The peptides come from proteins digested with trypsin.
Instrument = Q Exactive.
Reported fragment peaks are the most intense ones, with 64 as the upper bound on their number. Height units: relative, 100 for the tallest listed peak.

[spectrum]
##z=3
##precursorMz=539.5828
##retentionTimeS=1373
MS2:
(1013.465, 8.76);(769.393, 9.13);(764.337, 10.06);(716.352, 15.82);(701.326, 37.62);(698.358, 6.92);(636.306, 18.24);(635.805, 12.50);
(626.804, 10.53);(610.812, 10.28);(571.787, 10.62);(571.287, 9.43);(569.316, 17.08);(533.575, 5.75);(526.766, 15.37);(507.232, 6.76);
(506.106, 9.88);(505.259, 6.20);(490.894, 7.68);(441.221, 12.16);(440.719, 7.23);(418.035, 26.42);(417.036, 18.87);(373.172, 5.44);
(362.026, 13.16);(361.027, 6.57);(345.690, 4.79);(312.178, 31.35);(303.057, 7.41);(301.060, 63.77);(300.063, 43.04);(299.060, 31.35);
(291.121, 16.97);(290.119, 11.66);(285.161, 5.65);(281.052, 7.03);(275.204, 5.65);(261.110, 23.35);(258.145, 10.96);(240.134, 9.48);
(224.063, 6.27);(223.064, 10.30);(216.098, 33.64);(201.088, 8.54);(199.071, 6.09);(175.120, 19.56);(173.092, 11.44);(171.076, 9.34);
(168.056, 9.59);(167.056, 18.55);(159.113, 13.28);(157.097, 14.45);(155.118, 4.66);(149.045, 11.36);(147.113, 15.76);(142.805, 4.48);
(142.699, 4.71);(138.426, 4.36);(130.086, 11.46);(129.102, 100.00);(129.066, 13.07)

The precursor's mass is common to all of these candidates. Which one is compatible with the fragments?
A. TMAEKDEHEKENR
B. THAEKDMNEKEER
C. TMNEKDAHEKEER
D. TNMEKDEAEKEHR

D = TNMEKDEAEKEHR. Counting the matched b and y ions gives 1 for A, 1 for B, 5 for C and 13 for D.

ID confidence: secure
Peak annotations:
| m/z | ion |
|---|---|
| 175.120 | y1 |
| 199.071 | b2-17 |
| 216.098 | b2 |
| 285.161 | y4(2+) |
| 312.178 | y2 |
| 373.172 | internal EKD |
| 440.719 | y7-18(2+) |
| 441.221 | y3 |
| 507.232 | y8(2+) |
| 533.575 | prec-18(3+) |
| 569.316 | y4 |
| 571.287 | y9(2+) |
| 571.787 | y9(2+) 13C |
| 626.804 | y10-18(2+) |
| 635.805 | y10(2+) |
| 636.306 | y10(2+) 13C |
| 698.358 | y5 |
| 701.326 | y11(2+) |
| 769.393 | y6 |
| 1013.465 | y8 |